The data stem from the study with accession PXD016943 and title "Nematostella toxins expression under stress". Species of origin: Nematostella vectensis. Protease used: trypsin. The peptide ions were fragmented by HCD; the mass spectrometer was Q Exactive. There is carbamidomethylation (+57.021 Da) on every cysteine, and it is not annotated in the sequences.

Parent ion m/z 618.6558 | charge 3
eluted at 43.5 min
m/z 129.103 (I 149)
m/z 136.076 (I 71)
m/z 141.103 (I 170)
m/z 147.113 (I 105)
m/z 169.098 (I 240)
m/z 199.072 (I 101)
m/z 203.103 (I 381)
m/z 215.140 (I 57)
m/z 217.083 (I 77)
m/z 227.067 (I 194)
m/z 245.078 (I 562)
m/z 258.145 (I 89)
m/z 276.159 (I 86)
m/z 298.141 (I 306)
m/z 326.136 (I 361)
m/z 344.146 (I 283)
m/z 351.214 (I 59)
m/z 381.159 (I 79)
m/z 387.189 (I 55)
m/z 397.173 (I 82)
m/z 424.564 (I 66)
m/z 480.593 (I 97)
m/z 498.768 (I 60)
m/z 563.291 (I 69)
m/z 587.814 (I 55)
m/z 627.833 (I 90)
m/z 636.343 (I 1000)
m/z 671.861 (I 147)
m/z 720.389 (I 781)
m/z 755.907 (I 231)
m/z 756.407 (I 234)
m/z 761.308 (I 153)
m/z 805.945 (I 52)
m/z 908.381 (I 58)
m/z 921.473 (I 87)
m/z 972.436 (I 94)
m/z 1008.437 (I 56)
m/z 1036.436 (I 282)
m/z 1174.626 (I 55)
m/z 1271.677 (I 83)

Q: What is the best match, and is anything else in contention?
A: EDVAPAPPRPPPPQEEK (prob. 99%)

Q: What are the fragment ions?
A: y1 +K = 147.113, y2 +E = 276.159, y3^2+ +E = 203.103, y8 = 921.473, y10 +PR = 1174.626, y10^2+ = 587.814, y11 +P = 1271.677, y11^2+ = 636.343, y12^2+ +A = 671.861, y13^2+ +P = 720.389, y14^2+ +A = 755.907, b2 +ED = 245.078, b3 +V = 344.146, y1-18 = 129.103, y2-18 = 258.145, y3-18 = 387.189, y11-17^2+ = 627.833, b2-18 = 227.067, b3-18 = 326.136, b4-18 = 397.173, a2 = 217.083, int AP-28 = 141.103, int AP = 169.098, int PPR = 351.214, y14^2+ isotope = 756.407